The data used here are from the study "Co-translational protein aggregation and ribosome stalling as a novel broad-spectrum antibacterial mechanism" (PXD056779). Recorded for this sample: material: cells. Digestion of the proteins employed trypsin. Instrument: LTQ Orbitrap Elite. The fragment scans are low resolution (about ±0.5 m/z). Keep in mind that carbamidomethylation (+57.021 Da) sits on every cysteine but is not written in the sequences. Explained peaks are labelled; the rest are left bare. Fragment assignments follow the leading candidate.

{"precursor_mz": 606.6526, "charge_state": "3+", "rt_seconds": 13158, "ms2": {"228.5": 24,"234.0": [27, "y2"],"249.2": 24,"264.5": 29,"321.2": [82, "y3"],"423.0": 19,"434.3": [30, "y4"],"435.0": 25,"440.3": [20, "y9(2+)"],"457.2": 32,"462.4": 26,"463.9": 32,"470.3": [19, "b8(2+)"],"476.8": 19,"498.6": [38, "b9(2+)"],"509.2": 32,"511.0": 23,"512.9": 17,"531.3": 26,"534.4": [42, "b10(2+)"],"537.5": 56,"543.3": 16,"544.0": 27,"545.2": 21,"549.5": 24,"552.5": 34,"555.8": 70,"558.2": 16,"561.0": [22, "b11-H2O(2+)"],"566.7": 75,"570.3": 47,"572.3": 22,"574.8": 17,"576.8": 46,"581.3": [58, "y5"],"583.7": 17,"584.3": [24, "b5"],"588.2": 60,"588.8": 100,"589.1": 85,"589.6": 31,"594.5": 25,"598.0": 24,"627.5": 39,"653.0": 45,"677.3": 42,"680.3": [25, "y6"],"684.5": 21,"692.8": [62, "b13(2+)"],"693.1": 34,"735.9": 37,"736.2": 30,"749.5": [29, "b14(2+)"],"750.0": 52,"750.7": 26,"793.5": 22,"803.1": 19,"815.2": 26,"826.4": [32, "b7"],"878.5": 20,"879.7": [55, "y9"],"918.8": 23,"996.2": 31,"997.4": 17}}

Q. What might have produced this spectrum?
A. WGDPQELIGAAVFLSSK
Reliability: almost certain
Could also be: none

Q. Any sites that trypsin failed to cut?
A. None present.

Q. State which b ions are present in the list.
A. b5, b7, b8, b9, b10, b13 and b14.